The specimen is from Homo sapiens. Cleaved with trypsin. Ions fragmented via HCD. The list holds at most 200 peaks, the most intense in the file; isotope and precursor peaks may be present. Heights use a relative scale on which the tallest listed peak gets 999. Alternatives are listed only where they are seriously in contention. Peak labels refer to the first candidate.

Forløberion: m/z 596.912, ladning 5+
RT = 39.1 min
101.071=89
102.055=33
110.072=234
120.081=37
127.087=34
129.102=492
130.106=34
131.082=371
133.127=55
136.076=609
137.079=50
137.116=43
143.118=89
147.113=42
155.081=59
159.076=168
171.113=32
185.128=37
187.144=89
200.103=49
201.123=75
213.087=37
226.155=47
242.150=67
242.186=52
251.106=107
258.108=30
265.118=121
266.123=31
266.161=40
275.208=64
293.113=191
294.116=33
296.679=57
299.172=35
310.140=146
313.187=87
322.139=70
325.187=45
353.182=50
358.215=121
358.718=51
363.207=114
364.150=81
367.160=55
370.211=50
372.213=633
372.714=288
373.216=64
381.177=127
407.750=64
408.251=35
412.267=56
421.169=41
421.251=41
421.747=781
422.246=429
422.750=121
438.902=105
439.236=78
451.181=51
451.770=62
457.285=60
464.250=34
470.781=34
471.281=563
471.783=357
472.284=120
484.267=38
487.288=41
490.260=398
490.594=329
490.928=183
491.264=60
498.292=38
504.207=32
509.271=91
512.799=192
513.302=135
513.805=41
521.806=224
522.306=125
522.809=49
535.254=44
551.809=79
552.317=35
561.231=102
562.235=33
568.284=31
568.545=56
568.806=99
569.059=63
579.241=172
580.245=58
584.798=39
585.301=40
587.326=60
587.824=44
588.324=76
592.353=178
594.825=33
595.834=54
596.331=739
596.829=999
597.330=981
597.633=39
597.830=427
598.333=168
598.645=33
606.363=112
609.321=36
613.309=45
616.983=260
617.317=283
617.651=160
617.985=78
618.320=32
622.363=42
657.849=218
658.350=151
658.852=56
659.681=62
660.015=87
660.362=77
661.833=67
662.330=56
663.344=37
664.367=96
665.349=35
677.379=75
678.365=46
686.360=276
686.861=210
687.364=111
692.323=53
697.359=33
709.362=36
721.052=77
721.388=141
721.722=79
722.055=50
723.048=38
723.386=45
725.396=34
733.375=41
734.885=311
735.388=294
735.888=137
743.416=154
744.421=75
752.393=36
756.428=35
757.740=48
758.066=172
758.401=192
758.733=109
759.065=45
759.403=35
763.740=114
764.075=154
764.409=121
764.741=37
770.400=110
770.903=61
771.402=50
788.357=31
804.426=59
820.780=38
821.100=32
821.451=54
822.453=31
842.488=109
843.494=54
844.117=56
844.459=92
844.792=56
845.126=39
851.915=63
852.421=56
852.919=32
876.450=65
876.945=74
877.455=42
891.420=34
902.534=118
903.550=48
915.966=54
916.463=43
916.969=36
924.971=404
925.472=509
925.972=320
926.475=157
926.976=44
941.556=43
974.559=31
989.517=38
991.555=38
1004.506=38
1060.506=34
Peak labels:
147.113 → y1 +K
275.208 → y2 +K
412.267 → y3 +H
677.379 → y6 +GAH
902.534 → y8 +PK
451.770 → y8²⁺
487.288 → y9²⁺ +A
551.809 → y10²⁺ +E
609.321 → y11²⁺ +D
657.849 → y12²⁺ +P
438.902 → y12³⁺
686.360 → y13²⁺ +G
734.885 → y14²⁺ +P
490.260 → y14³⁺
770.400 → y15²⁺ +A
876.450 → y17²⁺ +PD
924.971 → y18²⁺ +P
616.983 → y18³⁺
659.681 → y19³⁺ +K
721.052 → y21³⁺ +AL
763.740 → y22³⁺ +Q
844.117 → y25³⁺ +AGI
159.076 → b2 +SA
322.139 → b3 +Y
451.181 → b4 +E
579.241 → b6 +AG
692.323 → b7 +I
891.420 → b9 +QA
1004.506 → b10 +L
129.102 → y1-H2O
660.362 → y6-NH3
915.966 → y18-H2O²⁺
504.207 → b5-H2O
561.231 → b6-H2O
131.082 → a2
242.150 → int(AGI)
258.108 → int(EAG)
266.123 → int(GAH)
299.172 → int(GIQ)
310.140 → int(PPD)
313.187 → int(IQA)
364.150 → int(AYE)
367.160 → int(PGPD)
370.211 → int(AGIQ)
381.177 → int(PPDA)
421.169 → int(YEAG)
535.254 → int(PPDAPG)
101.071 → imm Q
102.055 → imm E
110.072 → imm H
136.076 → imm Y
130.106 → y1-H2O iso1
137.079 → imm Y iso1
439.236 → y12³⁺ iso1
490.594 → y14³⁺ iso1
490.928 → y14³⁺ iso2
491.264 → y14³⁺ iso3
562.235 → b6-H2O iso1
580.245 → b6 iso1
617.317 → y18³⁺ iso1
617.651 → y18³⁺ iso2
617.985 → y18³⁺ iso3
658.350 → y12²⁺ iso1
658.852 → y12²⁺ iso2
660.015 → y19³⁺ iso1
686.861 → y13²⁺ iso1
687.364 → y13²⁺ iso2
721.388 → y21³⁺ iso1
721.722 → y21³⁺ iso2
722.055 → y21³⁺ iso3
735.388 → y14²⁺ iso1
735.888 → y14²⁺ iso2
764.075 → y22³⁺ iso1
764.409 → y22³⁺ iso2
764.741 → y22³⁺ iso3
770.903 → y15²⁺ iso1
771.402 → y15²⁺ iso2
844.459 → y25³⁺ iso1
844.792 → y25³⁺ iso2
845.126 → y25³⁺ iso3
876.945 → y17²⁺ iso1
916.463 → y18-H2O²⁺ iso1
916.969 → y18-H2O²⁺ iso2
925.472 → y18²⁺ iso1
925.972 → y18²⁺ iso2
926.475 → y18²⁺ iso3
Call: SAYEAGIQALKPPDAPGPDEAPKGAHHKK, probability 0.99
Formula: C132H206N38O41; Share of listed intensity explained: 46%; Order not shown by the fragments: S1-A2, A5-G6, P13-D14, P22-K23, G24-H26